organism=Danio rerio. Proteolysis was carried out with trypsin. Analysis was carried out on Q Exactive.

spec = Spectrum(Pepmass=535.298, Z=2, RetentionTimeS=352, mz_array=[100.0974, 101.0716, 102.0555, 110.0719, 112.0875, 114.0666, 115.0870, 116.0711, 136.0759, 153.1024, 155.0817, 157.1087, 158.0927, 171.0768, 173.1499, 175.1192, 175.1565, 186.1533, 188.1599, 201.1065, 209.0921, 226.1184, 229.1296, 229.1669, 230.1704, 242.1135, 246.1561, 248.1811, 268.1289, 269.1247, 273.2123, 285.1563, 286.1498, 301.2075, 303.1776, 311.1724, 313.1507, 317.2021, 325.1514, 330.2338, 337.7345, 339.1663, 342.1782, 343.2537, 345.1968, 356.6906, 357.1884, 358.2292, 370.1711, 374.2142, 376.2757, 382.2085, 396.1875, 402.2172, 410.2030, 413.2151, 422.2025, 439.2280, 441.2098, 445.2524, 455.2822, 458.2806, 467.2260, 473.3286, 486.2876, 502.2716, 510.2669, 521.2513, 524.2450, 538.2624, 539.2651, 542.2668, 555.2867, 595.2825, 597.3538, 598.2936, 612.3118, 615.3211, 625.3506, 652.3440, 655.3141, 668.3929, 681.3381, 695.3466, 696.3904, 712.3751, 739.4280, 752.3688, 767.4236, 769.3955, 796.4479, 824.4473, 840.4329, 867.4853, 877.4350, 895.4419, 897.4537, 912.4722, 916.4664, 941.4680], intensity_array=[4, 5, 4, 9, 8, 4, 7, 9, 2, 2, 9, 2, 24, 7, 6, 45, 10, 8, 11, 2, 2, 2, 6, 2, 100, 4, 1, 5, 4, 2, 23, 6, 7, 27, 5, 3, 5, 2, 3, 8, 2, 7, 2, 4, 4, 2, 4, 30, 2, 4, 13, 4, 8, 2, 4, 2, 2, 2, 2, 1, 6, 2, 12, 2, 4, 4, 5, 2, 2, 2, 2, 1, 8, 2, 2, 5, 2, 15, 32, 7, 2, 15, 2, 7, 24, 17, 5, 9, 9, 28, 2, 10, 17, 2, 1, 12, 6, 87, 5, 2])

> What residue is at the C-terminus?
R, arginine.

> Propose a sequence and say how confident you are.
(+229.16)-AGPP(+15.99)GAAGAR
Chance of being right: 90%

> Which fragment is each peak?
175.1192 -> y1, 246.1561 -> y2, 303.1776 -> y3, 374.2142 -> y4, 445.2524 -> y5, 502.2716 -> y6, 615.3211 -> y7, 712.3751 -> y8, 356.6906 -> y8++, 769.3955 -> y9, 301.2075 -> b1, 358.2292 -> b2, 455.2822 -> b3, 625.3506 -> b5, 696.3904 -> b6, 767.4236 -> b7, 824.4473 -> b8, 157.1087 -> y1-H2O, 158.0927 -> y1-NH3, 229.1296 -> y2-NH3, 286.1498 -> y3-NH3, 357.1884 -> y4-NH3, 598.2936 -> y7-NH3, 695.3466 -> y8-NH3, 752.3688 -> y9-NH3, 273.2123 -> a1, 330.2338 -> a2, 597.3538 -> a5, 668.3929 -> a6, 739.4280 -> a7, 796.4479 -> a8, 155.0817 -> int(GP), 171.0768 -> int(P(+15.99)G), 242.1135 -> int(P(+15.99)GA), 268.1289 -> int(GPP(+15.99)), 313.1507 -> int(P(+15.99)GAA), 325.1514 -> int(GPP(+15.99)G), 339.1663 -> int(PP(+15.99)GA), 370.1711 -> int(P(+15.99)GAAG), 410.2030 -> int(PP(+15.99)GAA), 441.2098 -> int(P(+15.99)GAAGA), 467.2260 -> int(PP(+15.99)GAAG), 112.0875 -> imm R-NH3, 230.1704 -> whole tag

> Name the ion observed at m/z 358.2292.
At m/z 358.2292: b2, corresponding to the first 2 residues (AG), charge 1+.

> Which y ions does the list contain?
y1, y2, y3, y4, y5, y6, y7, y8 and y9.

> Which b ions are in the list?
b1, b2, b3, b5, b6, b7 and b8.